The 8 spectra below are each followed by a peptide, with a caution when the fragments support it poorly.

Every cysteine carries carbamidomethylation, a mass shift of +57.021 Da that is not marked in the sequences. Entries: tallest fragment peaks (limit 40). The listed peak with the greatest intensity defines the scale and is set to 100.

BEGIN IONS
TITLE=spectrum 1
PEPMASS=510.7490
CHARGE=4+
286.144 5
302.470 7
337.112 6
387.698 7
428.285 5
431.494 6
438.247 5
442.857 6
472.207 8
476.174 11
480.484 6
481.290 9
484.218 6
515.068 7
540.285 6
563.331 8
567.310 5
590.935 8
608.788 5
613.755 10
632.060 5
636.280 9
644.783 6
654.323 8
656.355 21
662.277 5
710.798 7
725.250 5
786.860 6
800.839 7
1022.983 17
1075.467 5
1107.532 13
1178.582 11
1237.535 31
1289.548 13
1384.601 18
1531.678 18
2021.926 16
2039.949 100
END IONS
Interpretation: RPPSAFFLFCSEYRPK with a potassium ion in place of a proton (+37.956 Da) (unlocalised) (low, 40%)
Peaks accounted for:
438.25: b4
563.33: y4
656.36: b6
1237.54: y9
1384.60: y10
1531.68: y11
2039.95: parent

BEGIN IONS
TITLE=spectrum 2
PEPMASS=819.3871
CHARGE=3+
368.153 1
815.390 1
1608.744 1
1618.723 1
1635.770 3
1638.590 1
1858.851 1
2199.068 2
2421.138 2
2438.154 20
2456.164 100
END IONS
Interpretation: EQQIVIQSSGGLSKDDIENMVK and a calcium ion in place of two protons (+37.947 Da), position not fixed by the fragments (low, 40%)
Peaks accounted for:
368.15: b3-H2O
1858.85: y17
2199.07: y20
2456.16: parent

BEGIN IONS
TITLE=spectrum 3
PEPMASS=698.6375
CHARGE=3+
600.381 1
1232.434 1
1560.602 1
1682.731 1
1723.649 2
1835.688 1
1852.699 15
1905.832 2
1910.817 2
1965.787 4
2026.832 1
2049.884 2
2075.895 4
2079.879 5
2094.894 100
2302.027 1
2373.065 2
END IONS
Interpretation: STNGDTFLGGEDFDQALLR with a calcium ion in place of two protons (+37.947 Da) (unlocalised) (low, 40%)
Peaks accounted for:
600.38: y5
1232.43: b12
1905.83: y17

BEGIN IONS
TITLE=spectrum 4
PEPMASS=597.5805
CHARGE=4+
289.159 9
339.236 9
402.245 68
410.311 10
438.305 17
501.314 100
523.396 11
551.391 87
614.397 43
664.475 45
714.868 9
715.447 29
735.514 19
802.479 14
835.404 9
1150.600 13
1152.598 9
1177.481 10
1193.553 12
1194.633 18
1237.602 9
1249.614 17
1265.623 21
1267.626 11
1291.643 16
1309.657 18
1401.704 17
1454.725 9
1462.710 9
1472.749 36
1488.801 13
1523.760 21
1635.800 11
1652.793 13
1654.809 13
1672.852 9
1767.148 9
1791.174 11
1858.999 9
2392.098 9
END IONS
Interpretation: KPLVIIAEDVDGEALSTLVLNR plus a sodium ion in place of a proton (+21.982 Da), site not determined (fairly high, 90%)
Peaks accounted for:
289.16: y2
339.24: b3
402.25: y3
410.31: a4
438.31: b4
501.31: y4
523.40: a5
551.39: b5
614.40: y5
664.48: b6
715.45: y6
735.51: b7
802.48: y7
1194.63: y11
1291.64: y12-H2O
1309.66: y12
1401.70: b13
1454.73: b14-H2O
1472.75: b14
1523.76: y14
1635.80: y15-NH3
1652.79: y15
1672.85: b16

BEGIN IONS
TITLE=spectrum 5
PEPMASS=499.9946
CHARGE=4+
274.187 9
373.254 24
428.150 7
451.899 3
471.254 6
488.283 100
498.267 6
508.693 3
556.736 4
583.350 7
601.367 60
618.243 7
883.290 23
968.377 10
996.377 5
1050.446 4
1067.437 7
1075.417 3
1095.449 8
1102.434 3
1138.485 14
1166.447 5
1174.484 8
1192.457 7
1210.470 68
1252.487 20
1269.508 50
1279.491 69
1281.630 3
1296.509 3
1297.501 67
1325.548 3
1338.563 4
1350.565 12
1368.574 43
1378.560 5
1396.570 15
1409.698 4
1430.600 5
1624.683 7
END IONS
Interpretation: GHYTEGAELVDSVLDVVR and a potassium ion in place of a proton (+37.956 Da), position not fixed by the fragments (fairly high, 90%)
Peaks accounted for:
274.19: y2
373.25: y3
471.25: y4-NH3
488.28: y4
583.35: y5-H2O
601.37: y5
883.29: b8
968.38: a9
996.38: b9
1095.45: b10
1192.46: b11-H2O
1210.47: b11
1269.51: a12
1279.49: b12-H2O
1281.63: y11
1297.50: b12
1368.57: a13
1378.56: b13-H2O
1396.57: b13
1409.70: y13
1624.68: b15

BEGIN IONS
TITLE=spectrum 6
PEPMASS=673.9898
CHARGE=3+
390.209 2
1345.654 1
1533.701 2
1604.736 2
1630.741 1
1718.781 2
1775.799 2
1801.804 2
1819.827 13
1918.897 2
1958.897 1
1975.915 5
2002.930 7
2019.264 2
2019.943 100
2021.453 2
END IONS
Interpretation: TVTNAVVTVPAYFNDSQR, carrying a potassium ion in place of a proton (+37.956 Da) at an undetermined site (low, 40%)
Peaks accounted for:
390.21: y3
1533.70: y13
1604.74: y14
1630.74: b15
1718.78: y15
1801.80: y16-H2O
1819.83: y16
1918.90: y17
2019.94: parent

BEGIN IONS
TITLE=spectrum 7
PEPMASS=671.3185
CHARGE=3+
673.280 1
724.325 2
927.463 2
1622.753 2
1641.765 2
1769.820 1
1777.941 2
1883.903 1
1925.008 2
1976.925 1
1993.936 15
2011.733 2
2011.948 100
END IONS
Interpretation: ELQEVIALTSQELEESR with a calcium ion in place of two protons (+37.947 Da); the site is not settled (very low, 35%)
Peaks accounted for:
1641.77: y14
1769.82: y15
2011.95: parent

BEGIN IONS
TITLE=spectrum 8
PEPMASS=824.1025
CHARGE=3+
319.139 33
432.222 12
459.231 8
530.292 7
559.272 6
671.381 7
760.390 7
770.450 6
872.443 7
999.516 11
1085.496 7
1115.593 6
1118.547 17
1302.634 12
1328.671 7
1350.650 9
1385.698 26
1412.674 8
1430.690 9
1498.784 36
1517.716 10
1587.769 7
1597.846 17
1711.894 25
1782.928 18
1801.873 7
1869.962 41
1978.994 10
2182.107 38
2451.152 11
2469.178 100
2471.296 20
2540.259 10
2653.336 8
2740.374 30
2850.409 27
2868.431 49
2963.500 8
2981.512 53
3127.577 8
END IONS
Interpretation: VLEDSDLKKSDIDEIVLVGGST[-18.0106]R (very low, 20%) / VLEDSDLKKSDIDEIVLVGGS[-18.0106]TR (very low, 15%)
Peaks accounted for (top candidate):
459.23: y5
671.38: y7
770.45: y8
1115.59: b10
1587.77: b14

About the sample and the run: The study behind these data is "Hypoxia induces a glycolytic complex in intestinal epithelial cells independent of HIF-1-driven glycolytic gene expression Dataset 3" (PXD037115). The analysed material came from Homo sapiens. The proteins were cleaved with trypsin. Run on Q Exactive. Peaks come from MaxQuant's processed lists, in which most multiply charged fragments are given as 1+.